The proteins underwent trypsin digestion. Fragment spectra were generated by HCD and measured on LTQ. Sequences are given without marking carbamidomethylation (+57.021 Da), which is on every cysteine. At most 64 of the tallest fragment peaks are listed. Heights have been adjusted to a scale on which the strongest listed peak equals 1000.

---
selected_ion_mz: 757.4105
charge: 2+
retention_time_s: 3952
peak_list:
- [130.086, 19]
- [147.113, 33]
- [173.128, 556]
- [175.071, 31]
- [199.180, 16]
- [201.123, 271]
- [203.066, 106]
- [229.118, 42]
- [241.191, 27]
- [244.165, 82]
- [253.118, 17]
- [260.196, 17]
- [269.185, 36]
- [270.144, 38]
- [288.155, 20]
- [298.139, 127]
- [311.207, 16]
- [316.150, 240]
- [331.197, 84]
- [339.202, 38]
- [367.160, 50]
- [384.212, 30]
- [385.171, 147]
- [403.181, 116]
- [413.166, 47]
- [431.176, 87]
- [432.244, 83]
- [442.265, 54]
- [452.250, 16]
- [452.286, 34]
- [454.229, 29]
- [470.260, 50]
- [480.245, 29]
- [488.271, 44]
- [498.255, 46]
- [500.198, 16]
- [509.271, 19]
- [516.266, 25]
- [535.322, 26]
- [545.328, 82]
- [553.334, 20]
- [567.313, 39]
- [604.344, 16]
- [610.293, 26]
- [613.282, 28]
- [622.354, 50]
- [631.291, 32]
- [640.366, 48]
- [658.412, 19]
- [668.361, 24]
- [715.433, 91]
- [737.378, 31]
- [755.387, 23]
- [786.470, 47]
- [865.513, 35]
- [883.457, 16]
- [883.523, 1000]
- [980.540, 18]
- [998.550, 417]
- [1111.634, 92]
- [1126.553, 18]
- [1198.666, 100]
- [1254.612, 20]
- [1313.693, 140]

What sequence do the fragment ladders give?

At charge 2+, a precursor m/z of 757.4105 gives a neutral mass of 1512.806 Da.

The y ladder begins at 19.018 (water plus a proton) and is read from the C-terminus:
y1 147.113: +128.095 = K
y2 244.165: +97.052 = P
y3 331.197: +87.032 = S
y4 432.244: +101.047 = T
y5 545.328: +113.084 = L/I
y6 658.412: +113.084 = L/I
y7 715.433: +57.021 = G
y8 786.470: +71.037 = A
y9 883.523: +97.053 = P
y10 998.550: +115.027 = D
y11 1111.634: +113.084 = L/I
y12 1198.666: +87.032 = S
y13 1313.693: +115.027 = D
Taking the last y ion from MH+ leaves 200.12 = a mass that would fit L/I + S, or T + V

b ladder as read from the N-terminus, with a proton (1.007) as the base:
b2 201.123: +200.116 = a mass that would fit L/I + S, or T + V
b3 316.150: +115.027 = D
b4 403.181: +87.031 = S
b5 516.266: +113.085 = L/I
b6 631.291: +115.025 = D

Reading, N- to C-terminus: [200.116 Da]DSLDPAGLLTSPK (unresolved stretches are given as masses). L stands for leucine or isoleucine, which have the same mass.

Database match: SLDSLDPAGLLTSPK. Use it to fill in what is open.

The gap of 200.116 is SL, calculated 200.116.
Calculated mass 1512.804 Da; observed 1512.806 Da.

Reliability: secure, 99%
Peak annotations: 147.113 [y1], 244.165 [y2], 331.197 [y3], 432.244 [y4], 545.328 [y5], 658.412 [y6], 715.433 [y7], 786.470 [y8], 883.523 [y9], 442.265 [y9²⁺], 998.550 [y10], 1111.634 [y11], 1198.666 [y12], 1313.693 [y13], 201.123 [b2], 316.150 [b3], 403.181 [b4], 516.266 [b5], 631.291 [b6], 130.086 [y1-NH3], 865.513 [y9-H2O], 980.540 [y10-H2O], 298.139 [b3-H2O], 385.171 [b4-H2O], 498.255 [b5-H2O], 613.282 [b6-H2O], 173.128 [a2], 288.155 [a3], 488.271 [a5], 175.071 [int. DS-CO], 203.066 [int. DS], 229.118 [int. LD], 339.202 [int. PAGL], 431.176 [int. DSLD], 452.286 [int. PAGLL], 553.334 [int. PAGLLT]